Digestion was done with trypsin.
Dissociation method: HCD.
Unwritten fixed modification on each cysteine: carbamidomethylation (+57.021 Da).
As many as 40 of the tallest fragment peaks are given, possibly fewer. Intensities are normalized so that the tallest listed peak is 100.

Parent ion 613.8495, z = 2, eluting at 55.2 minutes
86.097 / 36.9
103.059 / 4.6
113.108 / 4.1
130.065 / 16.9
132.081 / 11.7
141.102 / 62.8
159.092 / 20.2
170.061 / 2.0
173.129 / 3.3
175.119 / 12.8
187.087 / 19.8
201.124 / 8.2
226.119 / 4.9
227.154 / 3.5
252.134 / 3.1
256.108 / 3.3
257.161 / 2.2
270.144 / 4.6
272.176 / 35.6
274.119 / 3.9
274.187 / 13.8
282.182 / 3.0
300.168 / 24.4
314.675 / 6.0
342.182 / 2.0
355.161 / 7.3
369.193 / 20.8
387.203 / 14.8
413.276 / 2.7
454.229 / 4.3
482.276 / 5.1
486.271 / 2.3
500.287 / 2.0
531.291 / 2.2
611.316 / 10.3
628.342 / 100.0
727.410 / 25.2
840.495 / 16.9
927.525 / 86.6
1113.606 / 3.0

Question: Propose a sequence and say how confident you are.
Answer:
1. LWSLVPQEVR [0.99]

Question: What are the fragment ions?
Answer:
m/z 86.097: immonium L/I
m/z 159.092: immonium W
m/z 173.129: int(SL-CO)
m/z 175.119: y1
m/z 201.124: int(SL)
m/z 226.119: int(PQ)
m/z 256.108: int(WS-H2O)
m/z 257.161: y2-NH3
m/z 272.176: a2
m/z 274.119: int(WS)
m/z 274.187: y2
m/z 300.168: b2
m/z 314.675: y5++
m/z 355.161: int(PQE)
m/z 369.193: b3-H2O
m/z 387.203: b3
m/z 454.229: int(VPQE)
m/z 482.276: b4-H2O
m/z 486.271: int(WSLV)
m/z 500.287: b4
m/z 531.291: y4
m/z 611.316: y5-NH3
m/z 628.342: y5
m/z 727.410: y6
m/z 840.495: y7
m/z 927.525: y8
m/z 1113.606: y9

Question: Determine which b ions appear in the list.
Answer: b2, b3 and b4.

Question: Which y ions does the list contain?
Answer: y1, y2, y4, y5, y6, y7, y8 and y9.